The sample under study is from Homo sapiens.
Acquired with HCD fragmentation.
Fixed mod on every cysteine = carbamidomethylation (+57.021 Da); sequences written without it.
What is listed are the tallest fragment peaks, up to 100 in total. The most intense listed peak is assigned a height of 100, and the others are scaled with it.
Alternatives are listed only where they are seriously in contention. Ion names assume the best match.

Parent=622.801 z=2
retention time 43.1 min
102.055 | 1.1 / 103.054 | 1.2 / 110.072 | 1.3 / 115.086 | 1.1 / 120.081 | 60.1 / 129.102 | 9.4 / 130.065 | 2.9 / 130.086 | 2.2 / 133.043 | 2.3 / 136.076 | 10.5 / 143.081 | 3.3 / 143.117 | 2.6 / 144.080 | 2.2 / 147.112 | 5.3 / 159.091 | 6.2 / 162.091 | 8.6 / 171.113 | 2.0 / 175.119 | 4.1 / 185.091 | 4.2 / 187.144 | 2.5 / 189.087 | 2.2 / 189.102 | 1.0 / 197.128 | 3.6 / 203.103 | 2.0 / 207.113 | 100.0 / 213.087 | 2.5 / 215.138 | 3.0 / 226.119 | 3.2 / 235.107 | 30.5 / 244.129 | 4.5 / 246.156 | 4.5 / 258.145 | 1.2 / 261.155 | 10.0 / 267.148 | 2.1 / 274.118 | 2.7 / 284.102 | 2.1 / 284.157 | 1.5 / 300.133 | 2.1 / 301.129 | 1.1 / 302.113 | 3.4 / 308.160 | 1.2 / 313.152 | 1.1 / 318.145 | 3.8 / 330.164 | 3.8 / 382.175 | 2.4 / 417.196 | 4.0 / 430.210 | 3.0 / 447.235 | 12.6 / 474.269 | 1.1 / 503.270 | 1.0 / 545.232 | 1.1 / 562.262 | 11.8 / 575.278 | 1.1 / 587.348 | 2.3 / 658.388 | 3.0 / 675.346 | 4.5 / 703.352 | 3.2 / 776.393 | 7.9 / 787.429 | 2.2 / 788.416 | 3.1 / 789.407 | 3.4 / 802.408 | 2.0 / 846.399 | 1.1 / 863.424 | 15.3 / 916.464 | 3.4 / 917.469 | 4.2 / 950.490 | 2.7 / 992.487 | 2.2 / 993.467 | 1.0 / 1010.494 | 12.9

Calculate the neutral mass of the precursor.
Computed: 1243.587 Da. Method: (m/z − 1.00728) × 2.

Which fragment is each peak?
y1 at 147.112; y2 at 261.155; y3 at 447.235; y4 at 562.262; y5 at 675.346; y6 at 776.393; y7 at 863.424; y8 at 1010.494; b2 at 235.107; b3 at 382.175; y1-H2O at 129.102; y1-NH3 at 130.086; y2-NH3 at 244.129; y3-NH3 at 430.210; y4-NH3 at 545.232; y7-NH3 at 846.399; y8-H2O at 992.487; y8-NH3 at 993.467; a2 at 207.113; internal TI-CO at 187.144; internal ST at 189.087; internal TI-H2O at 197.128; internal TI at 215.138; internal DW-CO at 274.118; internal WN at 301.129; internal DW at 302.113; internal TID at 330.164; internal STID at 417.196; imm(F) at 120.081; imm(W) at 159.091

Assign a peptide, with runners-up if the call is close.
* SFFSTIDWNK [99%]

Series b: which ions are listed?
b2 and b3.

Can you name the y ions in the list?
y1, y2, y3, y4, y5, y6, y7 and y8.

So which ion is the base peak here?
The peak at m/z 207.113 is the ion a2, which here means the first 2 residues (SF), charge 1+, minus CO.